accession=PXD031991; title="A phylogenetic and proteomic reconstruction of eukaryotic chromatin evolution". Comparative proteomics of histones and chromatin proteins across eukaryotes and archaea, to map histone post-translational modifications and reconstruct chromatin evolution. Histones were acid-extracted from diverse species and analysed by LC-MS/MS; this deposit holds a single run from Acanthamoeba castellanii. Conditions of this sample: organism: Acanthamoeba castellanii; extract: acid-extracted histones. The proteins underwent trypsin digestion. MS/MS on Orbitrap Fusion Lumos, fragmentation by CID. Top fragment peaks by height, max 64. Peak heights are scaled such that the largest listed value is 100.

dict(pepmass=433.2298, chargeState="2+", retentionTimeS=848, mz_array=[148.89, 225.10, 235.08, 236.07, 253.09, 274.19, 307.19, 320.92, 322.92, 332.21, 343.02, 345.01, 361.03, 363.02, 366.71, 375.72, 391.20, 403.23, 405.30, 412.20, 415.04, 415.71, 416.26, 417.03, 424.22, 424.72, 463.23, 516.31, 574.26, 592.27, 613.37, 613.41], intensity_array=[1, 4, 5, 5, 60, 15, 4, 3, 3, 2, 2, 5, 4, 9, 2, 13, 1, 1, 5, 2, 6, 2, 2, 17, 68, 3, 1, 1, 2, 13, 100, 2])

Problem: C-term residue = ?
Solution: That is arginine (R).

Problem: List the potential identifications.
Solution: DHPLEVR [0.99]

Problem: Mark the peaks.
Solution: 225.10 -> a2, 235.08 -> b2-H2O, 253.09 -> b2, 274.19 -> y2, 307.19 -> y5++, 366.71 -> y6-H2O++, 375.72 -> y6++, 403.23 -> y3, 424.22 -> precursor-H2O++, 424.72 -> precursor-NH3++, 463.23 -> b4, 516.31 -> y4, 574.26 -> b5-H2O, 592.27 -> b5, 613.37 -> y5